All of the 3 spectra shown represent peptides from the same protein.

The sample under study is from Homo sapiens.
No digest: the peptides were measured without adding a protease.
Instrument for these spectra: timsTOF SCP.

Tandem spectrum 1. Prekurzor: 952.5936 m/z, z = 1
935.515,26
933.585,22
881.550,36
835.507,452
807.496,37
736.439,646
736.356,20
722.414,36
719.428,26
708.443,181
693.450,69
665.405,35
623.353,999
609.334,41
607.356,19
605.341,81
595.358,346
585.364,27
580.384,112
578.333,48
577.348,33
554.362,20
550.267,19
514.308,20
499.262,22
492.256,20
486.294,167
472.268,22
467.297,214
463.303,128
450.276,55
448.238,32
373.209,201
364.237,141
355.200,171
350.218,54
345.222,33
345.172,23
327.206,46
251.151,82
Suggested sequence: ASTILHLVV
Reliability: confident, 99%
Lower-ranked matches: -
Fragment matches: {"b6": 623.353, "b7": 736.439, "b8": 835.507, "a6": 595.358, "y4": 467.297, "b4": 373.209, "a7": 708.443, "b4-H2O": 355.200, "b5": 486.294, "ILH internal": 364.237, "LHLV internal": 463.303, "y5": 580.384, "LH internal": 251.151, "b6-H2O": 605.341, "HLV internal": 350.218, "y8": 881.550}

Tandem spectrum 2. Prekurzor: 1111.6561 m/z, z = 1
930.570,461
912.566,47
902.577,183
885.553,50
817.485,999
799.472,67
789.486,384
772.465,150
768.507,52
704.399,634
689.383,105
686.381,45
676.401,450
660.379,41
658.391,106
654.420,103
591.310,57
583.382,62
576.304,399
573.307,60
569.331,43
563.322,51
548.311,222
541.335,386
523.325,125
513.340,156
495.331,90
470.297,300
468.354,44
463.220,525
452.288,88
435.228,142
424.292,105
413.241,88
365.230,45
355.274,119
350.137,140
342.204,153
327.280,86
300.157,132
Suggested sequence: KLLDAYLLY
Reliability: confident, 99%
Lower-ranked matches: -
Fragment matches: {"b7": 817.485, "b6": 704.399, "LDAY internal": 463.220, "b8": 930.570, "a6": 676.401, "b5": 541.335, "a7": 789.486, "b4": 470.297, "a8": 902.577, "a5": 513.340, "LLD internal": 342.204, "DAY internal": 350.137, "LDA internal": 300.157, "b5-H2O": 523.325, "b3": 355.274, "b4-H2O": 452.288, "LLDA internal": 413.241, "a3": 327.280, "b7-H2O": 799.472, "b8-H2O": 912.566, "b6-H2O": 686.381}

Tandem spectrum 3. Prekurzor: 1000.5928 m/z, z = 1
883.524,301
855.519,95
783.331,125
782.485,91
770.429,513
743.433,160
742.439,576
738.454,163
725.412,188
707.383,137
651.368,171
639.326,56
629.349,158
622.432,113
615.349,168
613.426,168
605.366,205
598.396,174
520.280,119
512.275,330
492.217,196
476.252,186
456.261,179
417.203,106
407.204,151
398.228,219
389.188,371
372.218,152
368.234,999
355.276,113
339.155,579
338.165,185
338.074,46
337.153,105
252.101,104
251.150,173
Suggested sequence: FASTILHLV
Reliability: confident, 99%
Lower-ranked matches: -
Fragment matches: {"y3": 368.234, "a7": 742.439, "b7": 770.429, "b4-H2O": 389.188, "b8": 883.524, "b6-H2O": 615.349, "a7 isotope": 743.433, "b4": 407.204, "b5": 520.280, "a8": 855.519, "y7": 782.485}

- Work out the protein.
  Dolichyl-diphosphooligosaccharide--protein glycosyltransferase subunit DAD1 (DAD1, P61803).

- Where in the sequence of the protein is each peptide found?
  KLLDAYLLY (25-33), FASTILHLV (99-107), ASTILHLVV (100-108).

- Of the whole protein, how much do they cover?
  19 of 113 residues (17%).